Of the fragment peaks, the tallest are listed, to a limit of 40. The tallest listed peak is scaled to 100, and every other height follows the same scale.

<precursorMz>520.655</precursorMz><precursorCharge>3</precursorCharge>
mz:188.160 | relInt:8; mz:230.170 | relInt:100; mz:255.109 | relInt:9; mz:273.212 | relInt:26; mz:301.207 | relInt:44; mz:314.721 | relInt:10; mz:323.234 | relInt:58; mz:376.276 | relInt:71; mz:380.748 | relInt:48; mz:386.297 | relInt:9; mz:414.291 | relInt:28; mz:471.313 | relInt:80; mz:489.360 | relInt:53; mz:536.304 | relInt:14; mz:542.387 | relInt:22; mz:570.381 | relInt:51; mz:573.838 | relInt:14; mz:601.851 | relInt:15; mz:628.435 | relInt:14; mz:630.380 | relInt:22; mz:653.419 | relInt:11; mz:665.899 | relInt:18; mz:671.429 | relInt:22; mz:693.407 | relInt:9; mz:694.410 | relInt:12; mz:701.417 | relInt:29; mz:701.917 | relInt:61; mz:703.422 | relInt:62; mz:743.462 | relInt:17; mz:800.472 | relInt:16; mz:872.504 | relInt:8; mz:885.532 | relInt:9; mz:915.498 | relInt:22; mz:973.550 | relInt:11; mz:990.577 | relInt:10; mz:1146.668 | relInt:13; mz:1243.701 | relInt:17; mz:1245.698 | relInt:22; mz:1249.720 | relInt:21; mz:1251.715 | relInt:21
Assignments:
- y(1) +K(+229.16), 376.276
- y(2) +L, 489.360
- y(3)^2 +R, 323.234
- y(4)^2 +D, 380.748
- y(6) +TE, 990.577
- y(8) +GV, 1146.668
- y(8)^2, 573.838
- y(9)^2 +L, 630.380
- b(1) +(+229.16)-A, 301.207
- b(2) +L, 414.291
- b(3) +G, 471.313
- b(4) +V, 570.381
- b(5) +T, 671.429
- b(6) +E, 800.472
- b(7) +D, 915.498
- b(8)^2 +R, 536.304
- y(3)-17, 628.435
- y(3)-17^2, 314.721
- y(4)-17, 743.462
- y(5)-17, 872.504
- y(6)-17, 973.550
- b(5)-18, 653.419
- a(1), 273.212
- a(2), 386.297
- a(4), 542.387
- whole tag, 230.170
ID: (+229.16)-ALGVTEDRLK(+229.16) (0.99)
Monoisotopic mass: 1558.9448 Da | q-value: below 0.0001 | Residues the ladder does not order: none

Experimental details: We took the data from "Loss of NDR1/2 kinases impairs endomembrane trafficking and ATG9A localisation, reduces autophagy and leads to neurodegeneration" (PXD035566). Sample source (organism): Mus musculus. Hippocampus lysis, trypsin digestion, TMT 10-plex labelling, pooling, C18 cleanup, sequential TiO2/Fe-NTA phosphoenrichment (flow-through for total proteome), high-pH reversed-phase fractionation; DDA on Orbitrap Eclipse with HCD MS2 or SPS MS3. Sample conditions: strain: C57BL/6J background; material: hippocampus; time: postnatal day 20; extract: total proteome (phospho-enrichment flow-through), high-pH reversed-phase fraction; tmt mix: 5 control and 5 Ndr1/2 double knockout hippocampi; fraction: high-pH fraction 4. Digestion protease: trypsin. Spectra were recorded on Orbitrap Eclipse using HCD fragmentation.